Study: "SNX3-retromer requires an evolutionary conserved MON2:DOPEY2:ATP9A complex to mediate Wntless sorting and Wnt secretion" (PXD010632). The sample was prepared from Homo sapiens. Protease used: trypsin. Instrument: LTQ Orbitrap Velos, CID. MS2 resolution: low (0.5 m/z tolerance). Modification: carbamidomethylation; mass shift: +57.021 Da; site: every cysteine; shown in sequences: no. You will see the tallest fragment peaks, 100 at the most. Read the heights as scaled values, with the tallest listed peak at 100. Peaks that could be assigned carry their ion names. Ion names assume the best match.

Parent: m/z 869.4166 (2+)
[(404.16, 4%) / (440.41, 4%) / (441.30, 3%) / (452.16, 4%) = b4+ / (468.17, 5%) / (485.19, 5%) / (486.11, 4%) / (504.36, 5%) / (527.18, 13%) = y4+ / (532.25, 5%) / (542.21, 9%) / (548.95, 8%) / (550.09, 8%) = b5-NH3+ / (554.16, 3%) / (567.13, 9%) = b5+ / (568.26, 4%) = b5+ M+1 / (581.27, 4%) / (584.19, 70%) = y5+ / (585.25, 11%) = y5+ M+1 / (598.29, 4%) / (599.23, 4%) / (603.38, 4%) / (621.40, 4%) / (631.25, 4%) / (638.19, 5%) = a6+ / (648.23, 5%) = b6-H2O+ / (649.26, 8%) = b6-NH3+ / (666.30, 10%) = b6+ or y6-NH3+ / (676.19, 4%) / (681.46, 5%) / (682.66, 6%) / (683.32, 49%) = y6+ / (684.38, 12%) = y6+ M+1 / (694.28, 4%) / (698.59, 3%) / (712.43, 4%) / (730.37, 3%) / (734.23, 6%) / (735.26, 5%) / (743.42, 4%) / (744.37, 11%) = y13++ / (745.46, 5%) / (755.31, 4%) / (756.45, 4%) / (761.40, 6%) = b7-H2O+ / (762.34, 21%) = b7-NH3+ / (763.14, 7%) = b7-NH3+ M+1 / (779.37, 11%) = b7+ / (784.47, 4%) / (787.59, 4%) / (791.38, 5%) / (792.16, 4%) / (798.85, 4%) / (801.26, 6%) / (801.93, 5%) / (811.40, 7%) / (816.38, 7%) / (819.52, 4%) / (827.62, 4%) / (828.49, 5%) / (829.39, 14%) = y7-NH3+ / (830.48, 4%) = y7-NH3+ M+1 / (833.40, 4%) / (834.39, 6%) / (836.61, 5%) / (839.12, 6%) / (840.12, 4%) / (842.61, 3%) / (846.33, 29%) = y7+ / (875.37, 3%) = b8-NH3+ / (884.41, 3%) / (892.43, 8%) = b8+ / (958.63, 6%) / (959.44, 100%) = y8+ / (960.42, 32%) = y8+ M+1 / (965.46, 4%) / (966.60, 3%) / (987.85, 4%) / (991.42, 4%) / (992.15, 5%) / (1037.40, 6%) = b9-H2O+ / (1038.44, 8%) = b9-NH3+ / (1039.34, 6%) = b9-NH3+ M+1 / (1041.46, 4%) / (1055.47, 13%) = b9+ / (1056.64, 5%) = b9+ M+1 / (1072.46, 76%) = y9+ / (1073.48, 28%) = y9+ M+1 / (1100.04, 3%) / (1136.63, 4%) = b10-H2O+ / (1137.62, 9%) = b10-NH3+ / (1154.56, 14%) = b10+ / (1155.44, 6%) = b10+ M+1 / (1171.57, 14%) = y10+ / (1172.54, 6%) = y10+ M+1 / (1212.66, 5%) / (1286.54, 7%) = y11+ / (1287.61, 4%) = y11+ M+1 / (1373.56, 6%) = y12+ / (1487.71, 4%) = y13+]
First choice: YSNSDVIIYVGCGER[Label:13C(6)] (0.99)
Molecular formula: C68[13C]6H114N20O26S | Monoisotopic mass: 1736.8135 Da | Precursor mass error: +3.0 ppm | Matched intensity: 71% | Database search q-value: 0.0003 | Source protein: V-type proton ATPase catalytic subunit A (ATP6V1A, P38606) | Protein positions: 266-280 | Precursor neutral mass: 1736.819 Da